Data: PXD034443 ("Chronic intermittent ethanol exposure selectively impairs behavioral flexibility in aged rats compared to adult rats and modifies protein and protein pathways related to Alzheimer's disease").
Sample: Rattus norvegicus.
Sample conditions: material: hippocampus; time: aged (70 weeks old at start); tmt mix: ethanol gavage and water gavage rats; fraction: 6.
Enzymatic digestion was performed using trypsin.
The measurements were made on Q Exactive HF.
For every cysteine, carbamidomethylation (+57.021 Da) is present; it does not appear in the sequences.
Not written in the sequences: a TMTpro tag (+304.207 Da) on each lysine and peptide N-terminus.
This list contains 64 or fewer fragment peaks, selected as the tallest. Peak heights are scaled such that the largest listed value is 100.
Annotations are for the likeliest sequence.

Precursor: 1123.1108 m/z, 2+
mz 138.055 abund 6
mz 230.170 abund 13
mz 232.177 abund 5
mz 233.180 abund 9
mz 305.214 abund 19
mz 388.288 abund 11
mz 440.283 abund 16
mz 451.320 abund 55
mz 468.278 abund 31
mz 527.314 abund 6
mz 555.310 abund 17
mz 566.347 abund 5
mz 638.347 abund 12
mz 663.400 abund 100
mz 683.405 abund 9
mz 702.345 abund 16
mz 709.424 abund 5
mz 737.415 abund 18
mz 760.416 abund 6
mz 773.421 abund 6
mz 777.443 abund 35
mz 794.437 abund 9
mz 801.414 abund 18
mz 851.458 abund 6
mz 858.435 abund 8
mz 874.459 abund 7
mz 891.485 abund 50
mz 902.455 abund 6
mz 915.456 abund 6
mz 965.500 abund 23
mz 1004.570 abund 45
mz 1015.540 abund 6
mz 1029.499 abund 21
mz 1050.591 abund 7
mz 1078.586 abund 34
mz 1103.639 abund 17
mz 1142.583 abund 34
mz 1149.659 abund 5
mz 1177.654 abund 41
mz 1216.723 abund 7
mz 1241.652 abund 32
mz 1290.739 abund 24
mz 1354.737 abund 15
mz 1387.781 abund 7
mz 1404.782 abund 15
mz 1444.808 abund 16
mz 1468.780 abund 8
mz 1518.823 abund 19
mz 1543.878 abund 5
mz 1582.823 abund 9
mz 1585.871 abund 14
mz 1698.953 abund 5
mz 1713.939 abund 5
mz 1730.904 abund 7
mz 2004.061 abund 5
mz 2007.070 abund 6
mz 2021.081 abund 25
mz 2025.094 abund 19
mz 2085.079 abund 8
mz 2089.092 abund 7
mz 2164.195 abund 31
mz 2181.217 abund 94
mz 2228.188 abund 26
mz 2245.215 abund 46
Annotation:
- 451.320: y1 +K
- 566.347: y2 +D
- 663.400: y3 +P
- 777.443: y4 +N
- 891.485: y5 +N
- 1004.570: y6 +I
- 1103.639: y7 +V
- 1216.723: y8 +L
- 1387.781: y10 +GN
- 1444.808: y11 +G
- 1543.878: y12 +V
- 468.278: b1 +Y
- 555.310: b2 +S
- 702.345: b3 +M[Oxidation]
- 801.414: b4 +V
- 858.435: b5 +G
- 915.456: b6 +G
- 1029.499: b7 +N
- 1142.583: b8 +L
- 1241.652: b9 +V
- 1354.737: b10 +I
- 1468.780: b11 +N
- 1582.823: b12 +N
- 760.416: y4-NH3
- 874.459: y5-NH3
- 1713.939: y14-CH4SO
- 638.347: b3-CH4SO
- 737.415: b4-CH4SO
- 794.437: b5-CH4SO
- 851.458: b6-CH4SO
- 965.500: b7-CH4SO
- 1078.586: b8-CH4SO
- 1177.654: b9-CH4SO
- 1290.739: b10-CH4SO
- 1404.782: b11-CH4SO
- 1518.823: b12-CH4SO
- 1730.904: b14-CH4SO
- 440.283: a1
- 527.314: a2
- 773.421: a4
- 2245.215: precursor
- 305.214: tag ion
Ranking:
1) YSM[Oxidation]VGGNLVINNPDK [0.99]
Calculated mass: 2244.2069 Da
Precursor mass error: +0.0 ppm
Explained intensity: 73%
Bond coverage: 14 of 14
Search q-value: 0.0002